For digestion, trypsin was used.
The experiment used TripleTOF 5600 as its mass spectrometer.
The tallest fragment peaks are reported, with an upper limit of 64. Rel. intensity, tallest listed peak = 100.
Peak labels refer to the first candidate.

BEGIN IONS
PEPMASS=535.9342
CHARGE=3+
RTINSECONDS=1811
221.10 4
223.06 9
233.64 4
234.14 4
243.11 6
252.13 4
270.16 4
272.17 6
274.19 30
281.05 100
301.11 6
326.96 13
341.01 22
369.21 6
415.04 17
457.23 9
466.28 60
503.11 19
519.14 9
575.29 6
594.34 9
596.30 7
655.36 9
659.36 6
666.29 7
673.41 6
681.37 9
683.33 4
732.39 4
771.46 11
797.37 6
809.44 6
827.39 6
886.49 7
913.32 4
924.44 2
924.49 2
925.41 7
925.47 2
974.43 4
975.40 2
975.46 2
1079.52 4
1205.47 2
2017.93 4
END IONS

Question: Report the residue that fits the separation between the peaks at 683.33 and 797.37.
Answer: The two peaks differ by 114.04; this matches asparagine (N), residue mass 114.04.

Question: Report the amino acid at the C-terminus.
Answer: R (arginine).

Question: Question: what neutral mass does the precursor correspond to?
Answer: 1604.781 Da, i.e. (m/z − 1.00728) × 3.

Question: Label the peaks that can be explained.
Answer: y2 +PR at 272.17; y4 +PP at 466.28; y4++ at 233.64; y5 +Q at 594.34; y6 +S at 681.37; y7 +Q at 809.44; y10++ +PEN at 575.29; b4 at 457.23; b6 +PE at 683.33; b7 +N at 797.37

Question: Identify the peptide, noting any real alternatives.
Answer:
#1 VLEDPENQSQPPPR [99%]

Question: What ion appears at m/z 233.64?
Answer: m/z 233.64 is due to y4++, that is, the last 4 residues (PPPR), charge 2+.

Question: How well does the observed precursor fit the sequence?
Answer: The calculated m/z is 535.9338, so the error is +0.8 ppm.

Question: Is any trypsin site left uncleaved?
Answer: No missed sites.